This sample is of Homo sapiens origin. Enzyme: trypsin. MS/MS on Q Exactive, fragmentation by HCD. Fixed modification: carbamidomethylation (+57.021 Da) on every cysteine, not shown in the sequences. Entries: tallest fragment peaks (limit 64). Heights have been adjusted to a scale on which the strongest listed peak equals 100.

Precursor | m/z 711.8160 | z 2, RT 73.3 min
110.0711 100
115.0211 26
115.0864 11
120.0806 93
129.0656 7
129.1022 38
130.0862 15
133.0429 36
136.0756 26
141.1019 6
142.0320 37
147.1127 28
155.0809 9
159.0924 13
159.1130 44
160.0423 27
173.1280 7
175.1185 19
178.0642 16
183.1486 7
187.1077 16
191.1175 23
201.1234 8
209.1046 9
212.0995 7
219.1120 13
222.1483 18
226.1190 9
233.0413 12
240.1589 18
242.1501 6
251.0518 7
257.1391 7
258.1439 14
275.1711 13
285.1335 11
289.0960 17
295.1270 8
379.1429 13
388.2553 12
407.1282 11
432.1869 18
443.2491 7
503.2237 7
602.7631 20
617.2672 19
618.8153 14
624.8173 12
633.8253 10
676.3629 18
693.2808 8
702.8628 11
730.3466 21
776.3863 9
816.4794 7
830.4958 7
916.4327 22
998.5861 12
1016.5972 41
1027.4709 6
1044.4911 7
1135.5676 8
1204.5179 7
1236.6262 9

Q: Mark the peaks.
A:
- y2, 295.1270
- y3, 432.1869
- y4, 503.2237
- y5, 617.2672
- y6, 730.3466
- y7, 916.4327
- y8, 1044.4911
- y9, 1204.5179
- y9 2+, 602.7631
- b2, 219.1120
- b3, 379.1429
- b5, 693.2808
- y8-NH3, 1027.4709
- a2, 191.1175
- H immonium, 110.0711
- F immonium, 120.0806
- C(cam) immonium, 133.0429
- W immonium, 159.0924

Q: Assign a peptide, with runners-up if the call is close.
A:
- FACQWLNAHFE (confidence 99%)

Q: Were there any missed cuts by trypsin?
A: Count: 0.